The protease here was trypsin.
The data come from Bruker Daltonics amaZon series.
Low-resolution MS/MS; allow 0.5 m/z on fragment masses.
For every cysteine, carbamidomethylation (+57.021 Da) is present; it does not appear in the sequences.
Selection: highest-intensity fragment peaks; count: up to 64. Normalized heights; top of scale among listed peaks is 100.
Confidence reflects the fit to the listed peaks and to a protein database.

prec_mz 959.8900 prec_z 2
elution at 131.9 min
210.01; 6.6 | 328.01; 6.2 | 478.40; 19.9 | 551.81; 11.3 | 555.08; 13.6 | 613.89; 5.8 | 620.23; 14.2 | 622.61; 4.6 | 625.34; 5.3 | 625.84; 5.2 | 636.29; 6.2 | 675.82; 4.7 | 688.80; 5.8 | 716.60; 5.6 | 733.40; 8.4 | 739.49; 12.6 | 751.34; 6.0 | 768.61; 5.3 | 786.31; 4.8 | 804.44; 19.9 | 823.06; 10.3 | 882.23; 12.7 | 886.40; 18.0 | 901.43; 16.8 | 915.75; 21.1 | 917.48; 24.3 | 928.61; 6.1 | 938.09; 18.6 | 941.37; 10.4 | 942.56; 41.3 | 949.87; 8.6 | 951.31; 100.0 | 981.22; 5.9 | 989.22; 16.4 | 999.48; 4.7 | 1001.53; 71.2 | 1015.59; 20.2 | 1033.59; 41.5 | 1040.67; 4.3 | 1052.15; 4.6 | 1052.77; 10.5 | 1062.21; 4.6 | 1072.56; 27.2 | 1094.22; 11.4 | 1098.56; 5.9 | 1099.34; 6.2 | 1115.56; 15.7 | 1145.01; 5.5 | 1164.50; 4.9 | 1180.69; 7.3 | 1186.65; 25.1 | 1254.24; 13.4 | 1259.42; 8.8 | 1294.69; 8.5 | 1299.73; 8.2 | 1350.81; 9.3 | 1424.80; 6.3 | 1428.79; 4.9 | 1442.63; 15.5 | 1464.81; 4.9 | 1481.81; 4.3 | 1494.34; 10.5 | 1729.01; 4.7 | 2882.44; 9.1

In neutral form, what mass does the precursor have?
Take the m/z, subtract 1.00728, multiply what remains by 2, and you get 1917.765 Da.

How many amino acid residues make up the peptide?
Its length is 16 residues.

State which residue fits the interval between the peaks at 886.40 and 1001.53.
The separation is 115.13, consistent with aspartate (D) at residue mass 115.03.

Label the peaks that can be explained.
{"478.40": "y4+", "625.34": "y5+ +F", "739.49": "y6+ +N", "886.40": "y7+ +F", "1001.53": "y8+ +D", "1115.56": "y9+ +N", "1186.65": "y10+ +A", "1299.73": "y11+ +I", "1428.79": "y12+ +E", "620.23": "b5+", "733.40": "b6+ +I", "804.44": "b7+ +A", "1033.59": "b9+ +ND", "1180.69": "b10+ +F", "1294.69": "b11+ +N", "1098.56": "y9-NH3+", "915.75": "y15-H2O++", "716.60": "b6-NH3+", "786.31": "b7-H2O+", "901.43": "b8-NH3+", "1015.59": "b9-H2O+", "1424.80": "b12-NH3+", "1481.81": "b13-NH3+", "951.31": "parent-H2O++"}

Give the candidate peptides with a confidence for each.
ACQMEIANDFNFGMDR, probability 0.99

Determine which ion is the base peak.
Assignment for m/z 951.31: parent-H2O++, i.e. the whole peptide after loss of water.

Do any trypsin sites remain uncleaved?
No.